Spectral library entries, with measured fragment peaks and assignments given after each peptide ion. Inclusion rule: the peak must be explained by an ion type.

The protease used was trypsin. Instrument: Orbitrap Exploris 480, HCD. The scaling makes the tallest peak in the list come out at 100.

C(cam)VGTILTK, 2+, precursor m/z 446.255
129.10 21 y1-H2O
130.09 9 y1-NH3
133.04 21 a1
147.11 19 y1
230.15 3 y2-H2O
232.11 100 a2
248.16 17 y2
254.15 8 internal GTI-H2O
260.11 13 b2
272.16 8 internal GTI
317.13 4 b3
361.25 10 y3
385.24 5 internal GTIL
575.38 4 y5
614.39 5 y6-H2O
626.33 2 b6-H2O
632.40 77 y6
731.47 13 y7
Match probability: 0.90

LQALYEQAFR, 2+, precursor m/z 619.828
101.07 6 Q immonium
102.05 14 E immonium
120.08 11 F immonium
136.08 18 Y immonium
175.12 11 y1
214.15 4 a2
225.12 14 b2-NH3
242.15 71 b2
296.16 3 b3-NH3
313.19 33 b3
322.19 5 y2
521.28 10 y4
554.28 8 y9-H2O^2
611.31 4 precursor-NH3^2
650.32 19 y5
813.39 50 y6
926.47 35 y7
997.51 100 y8
1108.53 9 y9-NH3
1125.56 4 y9
Match probability: 0.99

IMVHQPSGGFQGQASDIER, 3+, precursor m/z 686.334
101.07 43 Q immonium
102.06 8 E immonium
110.07 11 H immonium
120.08 68 F immonium
175.12 36 y1
186.09 13 internal QG
201.12 23 internal DI-CO
217.14 14 a2
229.12 8 internal DI
276.13 6 internal FQ
304.16 10 y2
417.24 13 y3
481.26 7 b4
493.23 10 y9-H2O^2
527.76 9 b10^2
532.27 18 y4
591.79 6 b11^2
609.32 42 b5
619.30 57 y5
684.32 12 b13^2
690.34 82 y6
793.39 7 b7
801.38 8 y7-NH3
818.41 22 y7
850.41 9 b8
875.42 100 y8
907.44 53 b9
986.44 21 y9-NH3
1003.48 15 y9
1026.51 8 a10
1054.52 37 b10
1182.58 11 b11
1239.59 7 b12
Match probability: 0.99

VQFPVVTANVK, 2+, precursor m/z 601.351
120.08 55 F immonium
129.10 10 y1-H2O
130.09 4 y1-NH3
147.11 13 y1
158.09 2 internal AN-CO
169.13 6 internal PV-CO
183.11 2 internal VT-H2O
186.09 3 internal AN
197.13 5 internal PV
200.14 6 a2
201.12 3 internal VT
211.11 21 b2-NH3
217.13 3 internal FP-CO
228.13 100 b2
245.13 3 internal FP
276.13 3 internal QF
296.20 5 internal PVV
344.20 2 internal FPV
360.22 3 y3
375.20 12 b3
386.20 2 internal VTAN
397.24 2 internal PVVT
414.25 11 y8^2
431.26 5 y4
487.79 6 y9^2
532.31 13 y5
582.33 4 internal PVVTAN
631.38 12 y6
730.45 9 y7
810.47 3 y8-NH3
827.50 83 y8
957.54 2 y9-NH3
974.57 50 y9
1085.59 4 y10-NH3
Match probability: 0.99

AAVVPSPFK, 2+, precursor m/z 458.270
115.09 31 a2
120.08 34 F immonium
129.10 100 y1-H2O
130.09 6 y1-NH3
143.08 24 b2
147.11 12 y1
242.15 50 b3
288.16 6 y5^2
341.22 6 b4
391.23 30 y3
478.26 9 y4
557.31 20 y5-H2O
575.32 82 y5
674.39 28 y6
773.45 24 y7
Match probability: 0.99